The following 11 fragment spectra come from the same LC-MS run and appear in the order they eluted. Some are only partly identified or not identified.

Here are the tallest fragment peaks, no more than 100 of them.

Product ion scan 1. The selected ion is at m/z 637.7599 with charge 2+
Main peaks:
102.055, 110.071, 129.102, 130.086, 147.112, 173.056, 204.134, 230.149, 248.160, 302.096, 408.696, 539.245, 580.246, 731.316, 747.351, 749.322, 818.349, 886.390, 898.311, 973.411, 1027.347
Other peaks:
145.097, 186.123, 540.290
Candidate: DGESHEENETK - secure
Peak assignments: 102.055 -> immonium E; 110.071 -> immonium H; 129.102 -> y1-H2O+; 130.086 -> y1-NH3+; 147.112 -> y1+; 173.056 -> b2+; 230.149 -> y2-H2O+; 248.160 -> y2+; 302.096 -> b3+; 580.246 -> y10++; 731.316 -> y6-H2O+; 749.322 -> y6+; 886.390 -> y7+; 898.311 -> b8+; 973.411 -> y8+; 1027.347 -> b9+

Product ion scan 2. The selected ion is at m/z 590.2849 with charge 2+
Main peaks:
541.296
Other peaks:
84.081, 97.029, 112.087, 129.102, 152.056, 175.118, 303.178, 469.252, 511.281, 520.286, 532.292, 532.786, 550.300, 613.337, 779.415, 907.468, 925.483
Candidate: [+42.0106]-ASQKRPS[+79.9663]QR - probable
Peak assignments: 84.081 -> immonium K-NH3; 112.087 -> immonium R-NH3; 175.118 -> y1+; 303.178 -> y2+; 469.252 -> y4-H3PO4+; 541.296 -> prec-H3PO4++; 613.337 -> b5+; 779.415 -> b7-H3PO4+; 907.468 -> b8-H3PO4+

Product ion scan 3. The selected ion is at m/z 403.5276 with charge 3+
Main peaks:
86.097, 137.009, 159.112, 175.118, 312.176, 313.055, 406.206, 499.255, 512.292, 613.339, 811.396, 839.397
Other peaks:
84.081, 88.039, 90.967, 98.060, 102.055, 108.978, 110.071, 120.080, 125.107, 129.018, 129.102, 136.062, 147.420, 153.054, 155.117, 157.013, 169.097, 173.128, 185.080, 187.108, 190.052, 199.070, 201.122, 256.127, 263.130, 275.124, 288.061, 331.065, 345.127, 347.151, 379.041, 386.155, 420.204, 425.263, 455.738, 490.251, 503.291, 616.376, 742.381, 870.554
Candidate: LSVS[+79.9663]ETSLHR - secure
Peak assignments: 86.097 -> immonium L/I; 102.055 -> immonium E; 110.071 -> immonium H; 159.112 -> int(SV-CO); 169.097 -> int(SV-H2O); 173.128 -> a2+; 175.118 -> y1+; 187.108 -> int(SV); 201.122 -> b2+; 312.176 -> y2+; 406.206 -> y7-H3PO4++; 425.263 -> y3+; 455.738 -> y8-H3PO4++; 499.255 -> y9-H3PO4++; 512.292 -> y4+; 613.339 -> y5+; 742.381 -> y6+; 811.396 -> y7-H3PO4+

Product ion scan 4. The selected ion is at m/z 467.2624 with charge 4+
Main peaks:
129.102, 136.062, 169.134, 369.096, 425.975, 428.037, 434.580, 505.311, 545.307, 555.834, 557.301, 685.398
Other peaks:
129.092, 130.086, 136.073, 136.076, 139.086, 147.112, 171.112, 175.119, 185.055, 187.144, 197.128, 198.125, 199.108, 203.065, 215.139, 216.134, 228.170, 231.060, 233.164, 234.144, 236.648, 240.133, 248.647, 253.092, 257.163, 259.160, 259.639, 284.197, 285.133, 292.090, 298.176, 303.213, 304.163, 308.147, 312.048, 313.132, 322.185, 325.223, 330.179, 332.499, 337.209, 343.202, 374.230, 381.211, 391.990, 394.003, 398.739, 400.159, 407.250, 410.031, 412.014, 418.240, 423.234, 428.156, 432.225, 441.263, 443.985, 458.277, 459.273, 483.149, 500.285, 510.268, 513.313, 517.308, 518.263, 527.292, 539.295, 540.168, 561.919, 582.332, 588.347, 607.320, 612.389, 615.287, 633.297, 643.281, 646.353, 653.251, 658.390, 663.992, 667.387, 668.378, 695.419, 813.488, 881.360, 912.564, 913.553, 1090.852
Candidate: SKS[+79.9663]FLITPVKPAVDRK - probable
Peak assignments: 129.102 -> y1-H2O+; 130.086 -> y1-NH3+; 147.112 -> y1+; 198.125 -> b2-H2O+; 199.108 -> b2-NH3+; 216.134 -> b2+; 259.160 -> y4++; 298.176 -> int(TPV); 303.213 -> y2+; 325.223 -> int(PVK); 337.209 -> y9+++; 343.202 -> y6++; 398.739 -> y7-NH3++; 407.250 -> y7++; 418.240 -> y3+; 428.156 -> int(S[+79.9663]FL); 432.225 -> b4-H3PO4+; 500.285 -> y4-NH3+; 505.311 -> y9++; 517.308 -> y4+; 518.263 -> b9-H2O++; 539.295 -> int(PAVDR); 545.307 -> b5-H3PO4+; 555.834 -> y10++; 588.347 -> y5+; 615.287 -> a5+; 643.281 -> b5+; 658.390 -> b6-H3PO4+; 667.387 -> y6-H2O+; 668.378 -> y6-NH3+; 685.398 -> y6+; 813.488 -> y7+; 912.564 -> y8+

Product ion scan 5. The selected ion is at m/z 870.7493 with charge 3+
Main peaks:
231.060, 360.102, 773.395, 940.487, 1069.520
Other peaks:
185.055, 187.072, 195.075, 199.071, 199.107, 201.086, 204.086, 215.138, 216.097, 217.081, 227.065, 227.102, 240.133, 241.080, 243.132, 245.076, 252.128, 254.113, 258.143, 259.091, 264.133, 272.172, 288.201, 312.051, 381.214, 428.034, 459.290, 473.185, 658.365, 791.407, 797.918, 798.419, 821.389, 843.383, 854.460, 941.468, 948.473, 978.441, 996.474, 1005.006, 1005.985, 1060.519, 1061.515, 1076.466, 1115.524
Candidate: DDEIEEGDLPEHKRPSAPVDFSK - probable
Peak assignments: 231.060 -> b2+; 360.102 -> b3+; 381.214 -> y3+; 473.185 -> b4+; 797.918 -> y14++; 798.419 -> y14++ iso1; 854.460 -> y15++; 940.487 -> y17++; 1005.006 -> y18++; 1060.519 -> y19-H2O++; 1069.520 -> y19++; 1115.524 -> b20++

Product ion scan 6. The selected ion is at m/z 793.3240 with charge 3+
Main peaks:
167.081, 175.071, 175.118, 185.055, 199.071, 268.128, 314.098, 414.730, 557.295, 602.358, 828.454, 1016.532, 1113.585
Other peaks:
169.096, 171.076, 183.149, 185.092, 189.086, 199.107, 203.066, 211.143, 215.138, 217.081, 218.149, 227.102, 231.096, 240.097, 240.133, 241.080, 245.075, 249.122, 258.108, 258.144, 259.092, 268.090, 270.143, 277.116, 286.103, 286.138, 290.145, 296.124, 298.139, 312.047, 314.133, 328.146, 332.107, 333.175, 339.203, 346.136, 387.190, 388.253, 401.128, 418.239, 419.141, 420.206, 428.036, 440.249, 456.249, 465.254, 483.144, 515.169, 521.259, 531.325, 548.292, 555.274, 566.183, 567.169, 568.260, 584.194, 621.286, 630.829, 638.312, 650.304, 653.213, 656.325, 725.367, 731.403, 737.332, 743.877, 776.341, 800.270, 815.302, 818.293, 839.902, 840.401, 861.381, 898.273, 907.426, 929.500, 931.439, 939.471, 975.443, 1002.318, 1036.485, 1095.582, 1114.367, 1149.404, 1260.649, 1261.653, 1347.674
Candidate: DSESS[+79.9663]NDDTSFPSTPEAIKDR - probable; else DSES[+79.9663]SNDDTSFPSTPEAIKDR - outside chance
The peaks do not settle the modification site.
Peak assignments (top candidate): 167.081 -> int(PS-H2O); 171.076 -> int(TS-H2O); 175.071 -> a2+; 175.118 -> y1+; 185.055 -> b2-H2O+; 185.092 -> int(PS); 189.086 -> int(TS); 199.071 -> int(SE-H2O); 199.107 -> int(TP); 203.066 -> b2+; 217.081 -> int(SE); 227.102 -> int(PE); 268.128 -> int(PST-H2O); 286.138 -> int(PST); 290.145 -> y2+; 298.139 -> int(PEA); 314.098 -> b3-H2O+; 328.146 -> int(TPE); 332.107 -> b3+; 401.128 -> b4-H2O+; 414.730 -> y7++; 418.239 -> y3+; 419.141 -> b4+; 456.249 -> y8-H2O++; 465.254 -> y8++; 531.325 -> y4+; 548.292 -> y10-H2O++; 557.295 -> y10++; 602.358 -> y5+; 630.829 -> y11++; 731.403 -> y6+; 828.454 -> y7+; 839.902 -> y15++; 929.500 -> y8+; 1016.532 -> y9+; 1095.582 -> y10-H2O+; 1113.585 -> y10+; 1260.649 -> y11+; 1261.653 -> y11+ iso1; 1347.674 -> y12+

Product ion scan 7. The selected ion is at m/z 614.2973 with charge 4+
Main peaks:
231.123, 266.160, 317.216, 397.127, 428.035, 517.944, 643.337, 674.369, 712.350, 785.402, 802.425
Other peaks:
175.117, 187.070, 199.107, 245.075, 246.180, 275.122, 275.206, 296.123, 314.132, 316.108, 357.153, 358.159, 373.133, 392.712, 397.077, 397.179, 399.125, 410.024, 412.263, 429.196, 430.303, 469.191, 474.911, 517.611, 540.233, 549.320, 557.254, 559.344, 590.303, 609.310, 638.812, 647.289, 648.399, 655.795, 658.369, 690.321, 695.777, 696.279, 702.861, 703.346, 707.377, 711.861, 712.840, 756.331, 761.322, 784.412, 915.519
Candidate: ADEGKKETS[+79.9663]PESSLIQDEIAVK - uncertain; else ADEGKKETSPESS[+79.9663]LIQDEIAVK - outside chance; else ADEGKKETSPES[+79.9663]SLIQDEIAVK - outside chance; else ADEGKKET[+79.9663]SPESSLIQDEIAVK - outside chance
The peaks do not settle the modification site.
Peak assignments (top candidate): 187.070 -> b2+; 246.180 -> y2+; 296.123 -> int(PES-H2O); 314.132 -> int(PES); 316.108 -> b3+; 317.216 -> y3+; 358.159 -> int(DEI); 373.133 -> b4+; 392.712 -> y7-H2O++; 429.196 -> int(DEIA); 430.303 -> y4+; 559.344 -> y5+; 674.369 -> y6+; 761.322 -> b14-H2O++; 784.412 -> y7-H2O+; 785.402 -> y7-NH3+; 802.425 -> y7+; 915.519 -> y8+

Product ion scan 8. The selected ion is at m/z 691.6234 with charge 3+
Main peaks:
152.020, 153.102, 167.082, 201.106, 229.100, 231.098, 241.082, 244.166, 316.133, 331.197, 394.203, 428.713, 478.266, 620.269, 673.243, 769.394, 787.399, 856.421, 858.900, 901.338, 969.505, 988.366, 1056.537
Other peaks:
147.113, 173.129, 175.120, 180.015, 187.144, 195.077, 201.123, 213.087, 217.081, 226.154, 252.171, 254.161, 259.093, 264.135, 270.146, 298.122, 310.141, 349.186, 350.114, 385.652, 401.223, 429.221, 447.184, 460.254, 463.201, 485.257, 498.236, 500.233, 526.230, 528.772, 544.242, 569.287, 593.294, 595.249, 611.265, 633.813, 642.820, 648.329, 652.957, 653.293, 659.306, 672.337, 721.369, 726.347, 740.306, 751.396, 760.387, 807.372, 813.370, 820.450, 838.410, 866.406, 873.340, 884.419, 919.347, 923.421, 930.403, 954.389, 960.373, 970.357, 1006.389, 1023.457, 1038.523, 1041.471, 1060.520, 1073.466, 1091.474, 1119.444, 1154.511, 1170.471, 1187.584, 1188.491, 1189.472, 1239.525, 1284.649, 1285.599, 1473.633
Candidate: APS[+79.9663]WRDS[+79.9663]GSLSHLTENR - probable
Peak assignments: 175.120 -> y1+; 428.713 -> y7++; 485.257 -> y8++; 528.772 -> y9++; 769.394 -> y6+; 838.410 -> y7-H2O+; 856.421 -> y7+; 919.347 -> b8-H3PO4+; 969.505 -> y8+; 1038.523 -> y9-H2O+; 1056.537 -> y9+; 1119.444 -> b10-H3PO4+

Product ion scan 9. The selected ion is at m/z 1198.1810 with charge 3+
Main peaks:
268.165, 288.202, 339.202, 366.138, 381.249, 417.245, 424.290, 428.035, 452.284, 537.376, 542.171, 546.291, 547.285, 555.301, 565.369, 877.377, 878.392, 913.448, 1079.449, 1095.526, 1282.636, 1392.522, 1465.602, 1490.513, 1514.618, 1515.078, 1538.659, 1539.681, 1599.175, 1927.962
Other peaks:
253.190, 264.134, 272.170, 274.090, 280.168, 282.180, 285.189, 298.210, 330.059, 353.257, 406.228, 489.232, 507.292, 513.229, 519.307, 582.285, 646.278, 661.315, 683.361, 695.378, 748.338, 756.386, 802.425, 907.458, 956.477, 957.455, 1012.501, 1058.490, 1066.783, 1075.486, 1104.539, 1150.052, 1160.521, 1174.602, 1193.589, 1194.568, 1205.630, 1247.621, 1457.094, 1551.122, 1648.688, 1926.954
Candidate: LALPGLPAALEGRPDEEEEDS[+79.9663]EDSDESDEELR - probable
Peak assignments: 268.165 -> int(LPG); 282.180 -> int(ALP); 288.202 -> y2+; 298.210 -> b3+; 339.202 -> int(ALPG); 381.249 -> int(LPGL); 417.245 -> y3+; 424.290 -> a5+; 452.284 -> b5+; 507.292 -> int(PGLPAA); 537.376 -> a6+; 546.291 -> y4+; 565.369 -> b6+; 661.315 -> y5+; 748.338 -> y6+; 877.377 -> y7+; 1079.449 -> y9+; 1392.522 -> y12-H3PO4+; 1465.602 -> y26-H3PO4++; 1490.513 -> y12+; 1539.681 -> b29-H3PO4++; 1599.175 -> y29-H3PO4++

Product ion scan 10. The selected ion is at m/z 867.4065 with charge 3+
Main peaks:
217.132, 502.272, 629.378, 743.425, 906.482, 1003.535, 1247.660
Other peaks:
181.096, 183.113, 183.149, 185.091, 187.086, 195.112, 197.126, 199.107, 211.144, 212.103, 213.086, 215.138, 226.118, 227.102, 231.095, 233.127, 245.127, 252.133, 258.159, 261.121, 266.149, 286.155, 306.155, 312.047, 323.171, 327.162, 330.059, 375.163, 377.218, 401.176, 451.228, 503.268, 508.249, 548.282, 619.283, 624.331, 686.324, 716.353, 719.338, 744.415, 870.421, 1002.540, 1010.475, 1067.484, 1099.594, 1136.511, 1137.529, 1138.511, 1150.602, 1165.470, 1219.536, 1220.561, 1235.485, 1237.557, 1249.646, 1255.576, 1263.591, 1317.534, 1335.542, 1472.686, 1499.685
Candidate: VWEDRPSS[+79.9663]AGSTPFPYNPLIMR - favoured; else VWEDRPS[+79.9663]SAGSTPFPYNPLIMR - outside chance
The peaks do not settle the modification site.
Peak assignments (top candidate): 181.096 -> int(TP-H2O); 183.149 -> int(PL-CO); 185.091 -> int(PS); 199.107 -> int(TP); 211.144 -> int(PL); 212.103 -> int(NP); 217.132 -> int(PF-CO); 233.127 -> int(PY-CO); 245.127 -> int(PF); 258.159 -> a2+; 261.121 -> int(PY); 286.155 -> b2+; 306.155 -> y2+; 375.163 -> int(PYN); 401.176 -> int(EDR); 502.272 -> y8++; 619.283 -> int(PFPYN); 624.331 -> y10++; 629.378 -> y5+; 686.324 -> b5+; 743.425 -> y6+; 870.421 -> b7+; 906.482 -> y7+; 1003.535 -> y8+; 1010.475 -> b9-H3PO4+; 1067.484 -> b10-H3PO4+; 1150.602 -> y9+; 1165.470 -> b10+; 1235.485 -> b11-NH3+; 1247.660 -> y10+; 1255.576 -> b12-H3PO4+; 1335.542 -> b12-H2O+; 1499.685 -> b14-H3PO4+

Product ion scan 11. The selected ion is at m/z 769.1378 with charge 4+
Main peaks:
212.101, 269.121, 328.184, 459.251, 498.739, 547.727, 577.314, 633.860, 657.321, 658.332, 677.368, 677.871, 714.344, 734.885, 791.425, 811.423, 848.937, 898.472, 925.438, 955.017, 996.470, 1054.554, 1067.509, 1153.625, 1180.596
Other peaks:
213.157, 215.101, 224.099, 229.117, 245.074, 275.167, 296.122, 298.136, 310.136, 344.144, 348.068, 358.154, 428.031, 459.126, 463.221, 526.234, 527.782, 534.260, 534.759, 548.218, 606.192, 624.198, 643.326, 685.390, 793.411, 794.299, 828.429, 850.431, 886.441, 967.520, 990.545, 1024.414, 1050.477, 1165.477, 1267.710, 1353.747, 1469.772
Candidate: T[+79.9663]PESFLGPNAALVDLDSLVSRPGPTPSGAK - probable; else TPES[+79.9663]FLGPNAALVDLDSLVSRPGPTPSGAK - outside chance
The peaks do not settle the modification site.
Peak assignments (top candidate): 212.101 -> int(PN); 213.157 -> int(LV); 215.101 -> int(VD); 229.117 -> int(DL); 269.121 -> int(GPN); 275.167 -> y3+; 310.136 -> b3-H3PO4+; 328.184 -> int(LVD); 344.144 -> int(DLD); 459.251 -> y5+; 527.782 -> y11++; 577.314 -> y12++; 624.198 -> b5-H2O+; 633.860 -> y13++; 657.321 -> b6-H3PO4+; 677.368 -> y14++; 677.871 -> y14++ iso1; 714.344 -> b7-H3PO4+; 734.885 -> y15++; 791.425 -> y16++; 793.411 -> y9-H2O+; 794.299 -> b7-H2O+; 811.423 -> y9+; 848.937 -> y17++; 898.472 -> y18++; 925.438 -> b9-H3PO4+; 955.017 -> y19++; 967.520 -> y10+; 990.545 -> y20++; 996.470 -> b10-H3PO4+; 1054.554 -> y11+; 1067.509 -> b11-H3PO4+; 1153.625 -> y12+; 1165.477 -> b11+; 1180.596 -> b12-H3PO4+; 1353.747 -> y14+

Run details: Species listed for the study: Macaca mulatta and Rattus norvegicus. The peptides come from proteins digested with trypsin. Acquired on Q Exactive.